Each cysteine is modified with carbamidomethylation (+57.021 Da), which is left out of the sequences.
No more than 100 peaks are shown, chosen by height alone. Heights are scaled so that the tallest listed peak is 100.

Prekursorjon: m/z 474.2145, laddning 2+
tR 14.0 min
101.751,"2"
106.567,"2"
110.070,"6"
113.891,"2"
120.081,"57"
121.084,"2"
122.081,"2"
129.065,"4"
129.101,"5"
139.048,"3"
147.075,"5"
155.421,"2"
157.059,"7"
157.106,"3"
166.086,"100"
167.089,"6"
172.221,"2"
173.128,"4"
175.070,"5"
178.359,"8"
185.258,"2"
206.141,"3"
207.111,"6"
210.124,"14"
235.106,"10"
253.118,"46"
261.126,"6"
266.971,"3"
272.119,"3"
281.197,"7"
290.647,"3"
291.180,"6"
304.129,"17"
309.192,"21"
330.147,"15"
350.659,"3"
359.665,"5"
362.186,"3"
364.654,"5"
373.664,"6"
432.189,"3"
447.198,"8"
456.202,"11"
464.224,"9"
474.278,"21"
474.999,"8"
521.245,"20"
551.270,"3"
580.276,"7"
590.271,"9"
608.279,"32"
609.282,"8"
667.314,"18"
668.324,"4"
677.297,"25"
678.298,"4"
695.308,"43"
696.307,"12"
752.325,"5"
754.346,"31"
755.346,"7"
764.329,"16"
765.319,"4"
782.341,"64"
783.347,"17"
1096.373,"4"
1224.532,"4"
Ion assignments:
y1 +F	166.086
y2 +S	253.118
b4	464.224
b5 +G	521.245
b5^2+	261.126
b6 +S	608.279
b7 +S	695.308
b8 +S	782.341
y2-H2O	235.106
b4-NH3	447.198
b6-H2O	590.271
b7-H2O	677.297
b8-H2O	764.329
b8-NH3	765.319
a7	667.314
a8	754.346
internal SS-CO	147.075
internal SS-H2O	157.059
internal SS	175.070
imm F	120.081
imm F isotope	121.084
y1 isotope	167.089
b6 isotope	609.282
b7-H2O isotope	678.298
b7 isotope	696.307
a8 isotope	755.346
b8 isotope	783.347
First choice: RGSYGSSSF, probability 99%
PTMs: none
Elemental formula: C40H58N12O15
Theoretical neutral mass: 946.4145 Da
Precursor mass error: -0.0 ppm
Explained intensity: 71%
Backbone bonds with an ion: 5 of 8
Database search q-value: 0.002
Species: Homo sapiens
Stretches of unproven order: R1-Y4

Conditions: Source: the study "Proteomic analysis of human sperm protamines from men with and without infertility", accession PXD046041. Species: Homo sapiens. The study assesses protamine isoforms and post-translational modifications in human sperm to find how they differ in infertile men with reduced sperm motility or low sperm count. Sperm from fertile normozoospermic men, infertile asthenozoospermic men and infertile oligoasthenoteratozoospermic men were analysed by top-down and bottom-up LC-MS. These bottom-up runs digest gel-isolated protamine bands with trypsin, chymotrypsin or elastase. The sample: material: sperm; extract: acid-extracted protamines, gel bands of protamine 1 and 2. Digestion of the proteins employed chymotrypsin. The mass spectrometer was Orbitrap Fusion Lumos.